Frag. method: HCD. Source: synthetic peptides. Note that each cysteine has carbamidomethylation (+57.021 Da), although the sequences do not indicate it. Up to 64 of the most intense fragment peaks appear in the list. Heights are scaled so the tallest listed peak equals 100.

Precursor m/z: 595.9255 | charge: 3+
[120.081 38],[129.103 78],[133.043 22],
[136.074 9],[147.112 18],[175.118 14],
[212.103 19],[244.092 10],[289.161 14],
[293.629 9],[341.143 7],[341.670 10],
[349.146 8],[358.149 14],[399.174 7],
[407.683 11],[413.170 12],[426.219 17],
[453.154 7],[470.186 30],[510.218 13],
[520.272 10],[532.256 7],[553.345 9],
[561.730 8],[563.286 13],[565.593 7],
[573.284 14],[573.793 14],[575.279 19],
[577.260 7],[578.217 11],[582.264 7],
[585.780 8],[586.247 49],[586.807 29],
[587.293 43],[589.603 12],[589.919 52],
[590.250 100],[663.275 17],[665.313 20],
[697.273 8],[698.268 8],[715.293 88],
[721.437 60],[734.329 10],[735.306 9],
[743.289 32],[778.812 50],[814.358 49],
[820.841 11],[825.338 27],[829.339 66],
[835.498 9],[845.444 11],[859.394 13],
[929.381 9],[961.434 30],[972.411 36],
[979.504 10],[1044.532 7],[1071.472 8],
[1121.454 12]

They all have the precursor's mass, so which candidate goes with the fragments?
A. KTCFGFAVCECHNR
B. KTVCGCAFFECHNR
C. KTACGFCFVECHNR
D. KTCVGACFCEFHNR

The answer is C, KTACGFCFVECHNR. b and y ions matched: 10 for A, 10 for B, 20 for C and 6 for D.

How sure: near certain, 99%
Fragment matches: y1 (175.118), y2 (289.161), y3 (426.219), y4 (586.247), y4++ (293.629), y5 (715.293), y5++ (358.149), y6 (814.358), y6++ (407.683), y7 (961.434), y8 (1121.454), y10++ (663.275), y11++ (743.289), y12++ (778.812), y13++ (829.339), b6 (665.313), b7 (825.338), b7++ (413.170), b8 (972.411), b9 (1071.472), y5-H2O (697.273), y5-NH3 (698.268), y5-H2O++ (349.146), y6-NH3++ (399.174), precursor-H2O+++ (589.919), precursor-NH3+++ (590.250), imm(F) (120.081), imm(C(cam)) (133.043)